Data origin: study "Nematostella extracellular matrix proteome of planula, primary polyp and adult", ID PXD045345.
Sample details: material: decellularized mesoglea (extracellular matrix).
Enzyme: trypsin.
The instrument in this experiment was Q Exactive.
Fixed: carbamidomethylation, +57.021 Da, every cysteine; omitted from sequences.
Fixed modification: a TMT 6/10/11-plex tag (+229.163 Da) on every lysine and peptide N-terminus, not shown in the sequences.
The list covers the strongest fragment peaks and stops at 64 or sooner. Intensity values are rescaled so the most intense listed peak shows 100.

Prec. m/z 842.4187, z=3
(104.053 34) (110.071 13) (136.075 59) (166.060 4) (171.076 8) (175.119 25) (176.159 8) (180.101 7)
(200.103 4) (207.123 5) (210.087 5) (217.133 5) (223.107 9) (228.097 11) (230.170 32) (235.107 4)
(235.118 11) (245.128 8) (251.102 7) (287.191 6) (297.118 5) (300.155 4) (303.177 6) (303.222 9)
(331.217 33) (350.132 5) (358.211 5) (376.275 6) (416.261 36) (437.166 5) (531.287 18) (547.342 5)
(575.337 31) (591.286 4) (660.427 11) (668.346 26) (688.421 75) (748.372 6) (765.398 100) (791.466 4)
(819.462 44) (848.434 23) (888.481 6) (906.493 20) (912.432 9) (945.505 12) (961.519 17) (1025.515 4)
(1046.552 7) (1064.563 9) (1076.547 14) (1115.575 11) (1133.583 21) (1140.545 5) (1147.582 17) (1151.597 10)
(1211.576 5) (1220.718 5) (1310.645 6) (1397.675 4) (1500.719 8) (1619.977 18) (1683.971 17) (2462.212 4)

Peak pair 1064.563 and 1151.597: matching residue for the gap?
Observed difference: 87.034. Matching residue: serine (S). Residue mass: 87.032.

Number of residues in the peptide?
It has 20 residues.

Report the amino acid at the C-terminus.
Arginine (R)

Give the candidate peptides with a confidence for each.
TPFLMSGTSYADLM(+15.99)PHDLQR
P(correct): 99%

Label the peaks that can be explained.
- Imm-M, 104.053
- Imm-H, 110.071
- Imm-Y, 136.075
- y1, 175.119
- internal-PH-CO, 207.123
- internal-PF-CO, 217.133
- internal-SY-CO, 223.107
- cleaved tag, 230.170
- internal-YA, 235.107
- internal-PH, 235.118
- internal-PF, 245.128
- internal-SY, 251.102
- internal-ADL, 300.155
- y2, 303.177
- a1, 303.222
- b1, 331.217
- internal-YAD, 350.132
- internal-PFL, 358.211
- y3, 416.261
- internal-SYAD, 437.166
- y4, 531.287
- a3, 547.342
- b3, 575.337
- internal-PHDLQ, 591.286
- a4, 660.427
- y5, 668.346
- b4, 688.421
- y6-NH3, 748.372
- y6, 765.398
- a5, 791.466
- b5, 819.462
- y7-CH4SO, 848.434
- b6-H2O, 888.481
- b6, 906.493
- y7, 912.432
- b7-H2O, 945.505
- y8-CH4SO, 961.519
- y8, 1025.515
- b8-H2O, 1046.552
- b8, 1064.563
- y9-CH4SO, 1076.547
- b9-H2O, 1133.583
- y9, 1140.545
- y10-CH4SO, 1147.582
- b9, 1151.597
- y10, 1211.576
- y11-CH4SO, 1310.645
- y12-CH4SO, 1397.675
- b12, 1500.719

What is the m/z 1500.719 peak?
It is b12 at m/z 1500.719: the first 12 residues (TPFLMSGTSYAD), charge 1+.

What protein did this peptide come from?
Trifunctional enzyme subunit beta, mitochondrial (NEMVEDRAFT_v1g120584, A7SJI9), residues 24 to 43 (shared; other genes: 1).